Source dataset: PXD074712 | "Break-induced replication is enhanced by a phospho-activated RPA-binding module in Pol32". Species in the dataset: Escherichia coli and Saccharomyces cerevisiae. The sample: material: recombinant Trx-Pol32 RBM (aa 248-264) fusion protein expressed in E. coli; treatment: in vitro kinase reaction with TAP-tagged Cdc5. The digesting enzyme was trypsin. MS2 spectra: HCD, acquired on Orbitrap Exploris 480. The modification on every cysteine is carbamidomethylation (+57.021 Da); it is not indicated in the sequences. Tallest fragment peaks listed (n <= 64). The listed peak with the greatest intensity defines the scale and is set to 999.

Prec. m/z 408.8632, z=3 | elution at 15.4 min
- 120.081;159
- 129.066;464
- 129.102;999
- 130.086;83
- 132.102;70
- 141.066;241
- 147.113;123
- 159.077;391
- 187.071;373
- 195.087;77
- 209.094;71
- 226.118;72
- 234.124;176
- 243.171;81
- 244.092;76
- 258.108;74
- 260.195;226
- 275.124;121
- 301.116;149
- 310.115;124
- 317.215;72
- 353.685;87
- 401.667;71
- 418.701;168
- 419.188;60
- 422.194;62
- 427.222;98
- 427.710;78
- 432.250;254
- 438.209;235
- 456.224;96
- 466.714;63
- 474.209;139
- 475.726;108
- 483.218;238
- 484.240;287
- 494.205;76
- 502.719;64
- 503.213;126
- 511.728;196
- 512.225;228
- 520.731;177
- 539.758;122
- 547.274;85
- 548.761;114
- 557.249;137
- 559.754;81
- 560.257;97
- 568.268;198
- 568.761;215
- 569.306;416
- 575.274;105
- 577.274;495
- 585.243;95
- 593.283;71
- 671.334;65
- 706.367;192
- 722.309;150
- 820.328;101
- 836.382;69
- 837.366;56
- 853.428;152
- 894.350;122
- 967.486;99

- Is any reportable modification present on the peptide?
  No modifications to list.

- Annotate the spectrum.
  y1 +L at 132.102 | y2 +K at 260.195 | y4 +GD at 432.250 | y5 +H at 569.306 | y6 +H at 706.367 | y6(2+) at 353.685 | y7 +F at 853.428 | y7(2+) at 427.222 | y8 +N at 967.486 | y8(2+) at 484.240 | y9(2+) +E at 548.761 | y10(2+) +G at 577.274 | b2 +AG at 129.066 | b3 +E at 258.108 | y2-NH3 at 243.171 | y7-NH3(2+) at 418.701 | y8-NH3(2+) at 475.726 | y9-H2O(2+) at 539.758 | y10-H2O(2+) at 568.268 | y10-NH3(2+) at 568.761 | GEN internal at 301.116 | HGD internal at 310.115 | FHH internal at 422.194 | HGDK internal at 438.209 | immonium F at 120.081

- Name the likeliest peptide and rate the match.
  AGENFHHGDKL (prob. 99%)